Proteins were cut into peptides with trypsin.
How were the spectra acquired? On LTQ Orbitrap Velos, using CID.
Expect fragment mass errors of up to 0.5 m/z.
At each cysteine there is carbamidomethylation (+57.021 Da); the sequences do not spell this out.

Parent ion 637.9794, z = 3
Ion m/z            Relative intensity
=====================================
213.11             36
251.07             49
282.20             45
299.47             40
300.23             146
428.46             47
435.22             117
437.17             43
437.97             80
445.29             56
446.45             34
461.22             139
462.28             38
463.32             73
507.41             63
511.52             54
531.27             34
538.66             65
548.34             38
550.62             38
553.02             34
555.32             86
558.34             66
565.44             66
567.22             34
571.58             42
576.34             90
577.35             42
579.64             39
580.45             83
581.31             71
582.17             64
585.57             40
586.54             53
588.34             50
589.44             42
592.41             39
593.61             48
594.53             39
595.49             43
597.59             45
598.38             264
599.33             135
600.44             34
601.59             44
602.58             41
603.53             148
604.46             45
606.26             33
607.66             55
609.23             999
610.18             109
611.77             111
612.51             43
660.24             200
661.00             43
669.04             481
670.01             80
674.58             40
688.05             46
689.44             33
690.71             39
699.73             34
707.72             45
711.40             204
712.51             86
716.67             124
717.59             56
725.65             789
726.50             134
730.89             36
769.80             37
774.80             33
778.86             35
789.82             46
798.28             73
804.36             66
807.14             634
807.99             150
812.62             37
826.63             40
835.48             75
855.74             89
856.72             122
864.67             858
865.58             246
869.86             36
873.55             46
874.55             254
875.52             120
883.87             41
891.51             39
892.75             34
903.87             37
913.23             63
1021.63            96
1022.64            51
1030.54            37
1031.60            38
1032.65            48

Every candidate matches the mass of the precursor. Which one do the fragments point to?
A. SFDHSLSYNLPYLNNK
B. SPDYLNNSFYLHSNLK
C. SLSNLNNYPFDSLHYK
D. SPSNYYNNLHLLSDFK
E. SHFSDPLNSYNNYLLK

Option B, SPDYLNNSFYLHSNLK.

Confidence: 0.99
Explained peaks:
609.23,y(15) 3+
864.67,y(14) 2+
725.65,y(12) 2+
807.14,y(13) 2+
669.04,y(11) 2+
598.38,y(5)
874.55,y(7)
711.40,y(6)
300.23,b(3)
461.22,y(4)
599.33,y(5) 13C
716.67,y(12)-H2O 2+
875.52,y(7) 13C
435.22,a(4)
611.77,y(10) 2+
1021.63,y(8)
576.34,b(5)
712.51,y(6) 13C
580.45,y(5)-H2O
463.32,b(4)
558.34,b(5)-H2O
804.36,b(7)
1022.64,y(8) 13C
282.20,b(3)-H2O
577.35,b(5) 13C
891.51,b(8)
462.28,y(4) 13C